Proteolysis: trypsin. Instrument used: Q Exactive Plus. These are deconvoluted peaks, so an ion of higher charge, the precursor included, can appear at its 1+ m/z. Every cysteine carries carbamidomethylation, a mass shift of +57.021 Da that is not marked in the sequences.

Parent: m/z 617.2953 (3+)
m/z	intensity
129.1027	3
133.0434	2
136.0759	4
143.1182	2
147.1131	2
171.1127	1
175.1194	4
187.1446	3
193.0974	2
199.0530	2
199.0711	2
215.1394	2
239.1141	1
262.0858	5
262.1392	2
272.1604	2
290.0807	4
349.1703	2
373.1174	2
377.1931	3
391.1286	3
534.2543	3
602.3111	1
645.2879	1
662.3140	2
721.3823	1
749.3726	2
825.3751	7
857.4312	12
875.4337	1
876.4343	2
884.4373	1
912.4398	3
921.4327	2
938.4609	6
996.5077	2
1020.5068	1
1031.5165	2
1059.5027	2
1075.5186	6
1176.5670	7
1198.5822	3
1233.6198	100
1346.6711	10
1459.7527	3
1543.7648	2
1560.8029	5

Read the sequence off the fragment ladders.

Precursor m/z = 617.2953, charge = 3+, neutral mass = 1848.864 Da.

y-ion series, C-terminus onward, starting at 19.018 (water plus a proton):
y1 147.1131: +128.0953 = K
y2 262.1392: +115.0261 = D
y3 349.1703: +87.0311 = S
y5 534.2543: +185.0840 = a mass that would fit A + N, or G + Q
y6 662.3140: +128.0597 = Q
y7 825.3751: +163.0611 = Y
y8 938.4609: +113.0858 = L/I
y9 1075.5186: +137.0577 = H
y10 1176.5670: +101.0484 = T
y12 1346.6711: +170.1041 = a mass that would fit A + V, or G + L/I
y13 1459.7527: +113.0816 = L/I
y14 1560.8029: +101.0502 = T
Difference between MH+ and the last y ion: 289.07 = a mass that would fit C(+57.02) + E

From a start of one proton (1.007), the b ions read from the N-terminal end:
b2 290.0807: +289.0734 = a mass that would fit C(+57.02) + E
b3 391.1286: +101.0479 = T

So far the sequence reads {289.0734}TL{170.1041}THLYQ{185.0840}SDK, with masses in place of the unread parts. Leu and Ile weigh the same, so both are written L.

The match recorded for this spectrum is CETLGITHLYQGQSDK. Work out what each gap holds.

Gap 289.0734 -> C(+57.02)E (289.073)
Gap 170.1041 -> GI (170.106)
Gap 185.0840 -> GQ (185.080)
The peptide's calculated mass is 1848.868 Da.

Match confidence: near certain
Peak labels: 1346.6711 y12, 825.3751 y7, 1176.5670 y10, 938.4609 y8, 1075.5186 y9, 262.0858 a2, 1560.8029 y14, 136.0759 imm Y, 290.0807 b2, 1459.7527 y13, 534.2543 y5, 391.1286 b3, 129.1027 y1-H2O, 921.4327 y8-NH3, 1543.7648 y14-NH3, 133.0434 a1, 272.1604 int(TLG), 147.1131 y1, 349.1703 y3, 662.3140 y6, 373.1174 b3-H2O, 262.1392 y2, 645.2879 y6-NH3, 721.3823 y13-H2O²⁺